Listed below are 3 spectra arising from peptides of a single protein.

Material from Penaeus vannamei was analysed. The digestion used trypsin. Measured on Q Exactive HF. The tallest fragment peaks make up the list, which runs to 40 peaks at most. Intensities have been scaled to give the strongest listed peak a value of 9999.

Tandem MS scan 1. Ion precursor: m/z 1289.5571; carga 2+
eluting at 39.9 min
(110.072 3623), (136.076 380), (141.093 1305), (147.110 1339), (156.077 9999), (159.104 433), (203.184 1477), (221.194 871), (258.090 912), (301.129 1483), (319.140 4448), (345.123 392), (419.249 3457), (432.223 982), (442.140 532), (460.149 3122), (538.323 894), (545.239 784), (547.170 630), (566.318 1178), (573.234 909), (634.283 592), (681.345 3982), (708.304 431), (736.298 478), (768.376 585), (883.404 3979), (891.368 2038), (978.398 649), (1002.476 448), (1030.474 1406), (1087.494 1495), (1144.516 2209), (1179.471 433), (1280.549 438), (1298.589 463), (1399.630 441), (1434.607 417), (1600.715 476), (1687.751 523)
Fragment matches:
y1: 156.077
y2: 319.140
y3: 432.223
y5: 634.283
y7: 891.368
y8: 978.398
y10: 1179.471
y13: 1434.607
b1: 419.249
b2: 566.318
b3: 681.345
b4: 768.376
b5: 883.404
b6: 1030.474
b7: 1087.494
b8: 1144.516
b10: 1298.589
b11: 1399.630
b13: 1600.715
b14: 1687.751
y2-H2O: 301.129
a2: 538.323
a6: 1002.476
prec-H2O²⁺: 1280.549
internal PC[Carbamidomethyl]: 258.090
internal SPC[Carbamidomethyl]: 345.123
internal PC[Carbamidomethyl]SD: 460.149
internal PC[Carbamidomethyl]SDI: 573.234
internal PC[Carbamidomethyl]SDIY: 736.298
imm. H: 110.072
imm. Y: 136.076
Potential peptides:
#1 [iTRAQ8plex]-NFDSDFGGPGTSNSPC[Carbamidomethyl]SDIYH [high]

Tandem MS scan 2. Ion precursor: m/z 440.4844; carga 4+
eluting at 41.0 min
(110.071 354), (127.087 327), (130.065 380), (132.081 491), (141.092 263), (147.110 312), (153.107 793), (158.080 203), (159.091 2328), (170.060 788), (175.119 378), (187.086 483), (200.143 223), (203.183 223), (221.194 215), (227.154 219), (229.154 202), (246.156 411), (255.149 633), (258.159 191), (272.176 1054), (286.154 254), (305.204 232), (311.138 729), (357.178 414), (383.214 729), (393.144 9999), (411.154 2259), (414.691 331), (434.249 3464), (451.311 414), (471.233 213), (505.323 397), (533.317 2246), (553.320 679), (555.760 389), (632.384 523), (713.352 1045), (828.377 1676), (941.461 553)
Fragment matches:
y1: 175.119
y2: 246.156
y3: 383.214
y5: 553.320
y6: 713.352
y6²⁺: 357.178
y7: 828.377
y7²⁺: 414.691
y8: 941.461
y8²⁺: 471.233
b1: 434.249
b2: 533.317
b3: 632.384
y9-NH3²⁺: 555.760
a2: 505.323
internal VW-CO: 258.159
internal VW: 286.154
imm. H: 110.071
imm. W: 159.091
Potential peptides:
#1 [iTRAQ8plex]-EVVWIDC[Carbamidomethyl]GIHAR [high]

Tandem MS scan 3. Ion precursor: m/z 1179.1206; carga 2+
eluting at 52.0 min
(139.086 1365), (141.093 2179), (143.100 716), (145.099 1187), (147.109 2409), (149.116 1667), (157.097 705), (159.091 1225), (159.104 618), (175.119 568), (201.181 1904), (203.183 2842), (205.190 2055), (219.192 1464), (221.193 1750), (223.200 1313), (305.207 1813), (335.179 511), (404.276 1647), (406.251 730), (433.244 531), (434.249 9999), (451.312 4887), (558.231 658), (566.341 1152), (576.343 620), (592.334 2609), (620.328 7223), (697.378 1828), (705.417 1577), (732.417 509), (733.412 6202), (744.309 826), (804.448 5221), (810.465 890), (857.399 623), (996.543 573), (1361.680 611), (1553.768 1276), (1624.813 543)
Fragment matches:
y1: 451.312
y2: 566.341
y3: 697.378
y4: 810.465
y5: 996.543
y10: 1553.768
y11: 1624.813
b1: 434.249
b2: 620.328
b3: 733.412
b4: 804.448
b9: 1361.680
a1: 406.251
a2: 592.334
a3: 705.417
internal PATC[Carbamidomethyl]Q: 558.231
internal PATC[Carbamidomethyl]QW: 744.309
imm. W: 159.091
Potential peptides:
#1 [iTRAQ8plex]-EWIAPATC[Carbamidomethyl]QWIMDK[iTRAQ8plex] [high]

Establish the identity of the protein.
Carboxypeptidase A2-like (C7M84_015306, A0A423U9K3).

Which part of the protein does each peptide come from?
EVVWIDCGIHAR (196-207), EWIAPATCQWIMDK (208-221), NFDSDFGGPGTSNSPCSDIYH (282-302).

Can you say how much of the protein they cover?
Sequence coverage is 16% (47 of 302 residues).